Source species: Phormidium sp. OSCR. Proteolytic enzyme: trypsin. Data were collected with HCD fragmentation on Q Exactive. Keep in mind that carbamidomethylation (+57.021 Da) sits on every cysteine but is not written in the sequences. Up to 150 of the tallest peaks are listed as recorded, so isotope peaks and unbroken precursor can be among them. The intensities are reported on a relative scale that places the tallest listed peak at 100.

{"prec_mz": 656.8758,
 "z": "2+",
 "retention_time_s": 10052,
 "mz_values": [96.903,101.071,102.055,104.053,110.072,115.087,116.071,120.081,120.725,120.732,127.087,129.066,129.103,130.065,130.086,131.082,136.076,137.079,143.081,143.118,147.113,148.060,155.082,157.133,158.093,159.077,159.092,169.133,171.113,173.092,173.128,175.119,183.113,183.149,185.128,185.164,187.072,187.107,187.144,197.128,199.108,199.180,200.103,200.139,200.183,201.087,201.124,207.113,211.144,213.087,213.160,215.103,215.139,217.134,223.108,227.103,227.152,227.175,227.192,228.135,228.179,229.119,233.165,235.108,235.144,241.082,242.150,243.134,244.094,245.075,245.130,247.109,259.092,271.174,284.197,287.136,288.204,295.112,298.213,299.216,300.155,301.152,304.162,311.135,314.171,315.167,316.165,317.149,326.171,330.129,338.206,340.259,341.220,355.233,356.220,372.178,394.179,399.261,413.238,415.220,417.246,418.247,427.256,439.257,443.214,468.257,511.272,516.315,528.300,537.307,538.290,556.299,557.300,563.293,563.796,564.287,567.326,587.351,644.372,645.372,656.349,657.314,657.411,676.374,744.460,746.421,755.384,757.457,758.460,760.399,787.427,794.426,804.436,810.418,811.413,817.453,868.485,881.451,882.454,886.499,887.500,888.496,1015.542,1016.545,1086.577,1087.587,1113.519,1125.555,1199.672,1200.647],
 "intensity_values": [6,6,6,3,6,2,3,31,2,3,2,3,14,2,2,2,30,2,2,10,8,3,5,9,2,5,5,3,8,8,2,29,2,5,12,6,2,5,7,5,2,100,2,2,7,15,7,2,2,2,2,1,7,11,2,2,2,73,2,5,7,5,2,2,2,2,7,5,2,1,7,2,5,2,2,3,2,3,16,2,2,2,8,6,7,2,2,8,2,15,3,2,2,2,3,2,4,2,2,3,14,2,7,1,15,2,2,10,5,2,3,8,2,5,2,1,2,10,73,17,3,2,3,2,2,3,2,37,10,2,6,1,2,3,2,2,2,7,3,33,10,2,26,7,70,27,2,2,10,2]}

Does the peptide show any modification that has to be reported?
No, none to report.

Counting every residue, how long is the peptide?
Residue count: 12.

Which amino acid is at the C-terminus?
R (arginine).

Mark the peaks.
m/z 199.180: a2
m/z 644.372: y6
m/z 227.175: b2
m/z 1086.577: y10
m/z 757.457: y7
m/z 886.499: y8
m/z 175.119: y1
m/z 1087.587: y10 iso1
m/z 1015.542: y9
m/z 645.372: y6 iso1
m/z 298.213: b3
m/z 201.087: int(AE)
m/z 443.214: int(LAEE)
m/z 330.129: int(AEE)
m/z 417.246: y3
m/z 185.128: int(LA)
m/z 758.460: y7 iso1
m/z 516.315: y4
m/z 143.118: int(IG-CO)
m/z 887.500: y8 iso1
m/z 1199.672: y11
m/z 587.351: y5
m/z 157.133: int(LA-CO)
m/z 171.113: int(IG)
m/z 304.162: y2
m/z 556.299: b5
m/z 173.092: int(AE-CO)
m/z 314.171: int(LAE)
m/z 1016.545: y9 iso1
m/z 228.179: b2 iso1
m/z 200.183: a2 iso1
m/z 427.256: b4
m/z 215.139: int(EI-CO)
m/z 242.150: int(IGA)
m/z 102.055: immonium E
m/z 185.164: int(VL-CO)
m/z 101.071: int(GA-CO)
m/z 528.300: a5
m/z 228.135: int(GAV)
m/z 259.092: int(EE)
m/z 243.134: int(EI)
m/z 129.066: int(GA)
m/z 538.290: b5-H2O
m/z 287.136: y2-NH3
m/z 888.496: y8 iso2
m/z 284.197: int(AVL)
m/z 372.178: int(EEI)
m/z 213.160: int(VL)
m/z 399.261: a4
m/z 300.155: int(EIG)
m/z 868.485: y8-H2O
m/z 413.238: int(AVLE)
m/z 158.093: y1-NH3
m/z 241.082: int(EE-H2O)
m/z 299.216: b3 iso1
m/z 418.247: y3 iso1
m/z 341.220: int(IGAV)
m/z 557.300: b5 iso1

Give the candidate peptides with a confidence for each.
ILAEEIGAVLER, near certain, 99%

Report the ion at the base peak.
At m/z 199.180 the ion is a2, which denotes the first 2 residues (IL), charge 1+, minus CO.

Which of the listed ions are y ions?
y1, y2, y3, y4, y5, y6, y7, y8, y9, y10 and y11.

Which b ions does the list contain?
b2, b3, b4 and b5.